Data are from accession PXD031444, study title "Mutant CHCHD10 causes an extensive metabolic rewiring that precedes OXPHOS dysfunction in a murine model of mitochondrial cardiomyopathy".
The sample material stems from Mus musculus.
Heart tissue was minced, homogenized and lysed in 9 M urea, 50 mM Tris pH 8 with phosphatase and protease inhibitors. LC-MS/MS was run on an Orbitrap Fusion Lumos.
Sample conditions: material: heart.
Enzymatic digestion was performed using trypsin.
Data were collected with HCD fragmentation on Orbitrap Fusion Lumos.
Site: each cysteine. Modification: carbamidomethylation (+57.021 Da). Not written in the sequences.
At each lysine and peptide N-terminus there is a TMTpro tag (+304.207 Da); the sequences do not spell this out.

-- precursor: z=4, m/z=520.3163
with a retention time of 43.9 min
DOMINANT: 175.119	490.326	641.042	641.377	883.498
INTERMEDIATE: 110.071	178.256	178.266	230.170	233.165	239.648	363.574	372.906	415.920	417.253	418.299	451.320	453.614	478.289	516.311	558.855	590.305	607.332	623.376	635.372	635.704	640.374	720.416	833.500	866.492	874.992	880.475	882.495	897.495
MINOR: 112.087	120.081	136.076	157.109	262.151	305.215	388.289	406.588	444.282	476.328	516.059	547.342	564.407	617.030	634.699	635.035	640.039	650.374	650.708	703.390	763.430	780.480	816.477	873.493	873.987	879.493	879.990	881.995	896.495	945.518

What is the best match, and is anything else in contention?
LEKHELIEFRR
Confidence: 99%

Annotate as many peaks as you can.
y1 (175.119); b3(2+) (490.326); b5(3+) (415.920); immonium H (110.071); b4(3+) (372.906); y3(2+) (239.648); b4(2+) (558.855); y6(2+) (417.253); b1 (418.299); y4 (607.332); y5 (720.416); y4-17 (590.305); b6(3+) (453.614); precursor-17(4+)+i (516.311); y3 (478.289); b5(2+) (623.376); y6 (833.500); cleaved tag (305.215); y6-17 (816.477); y5-17 (703.390); precursor-17(4+) (516.059); immonium F (120.081); b2 (547.342); y7-17 (945.518); immonium R-17 (112.087); y1-18 (157.109)

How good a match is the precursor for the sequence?
Error +3.2 ppm vs. calculated m/z 520.3146.

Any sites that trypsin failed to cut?
2 found, after K3 and R10.

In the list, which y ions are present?
y1, y3, y4, y5 and y6.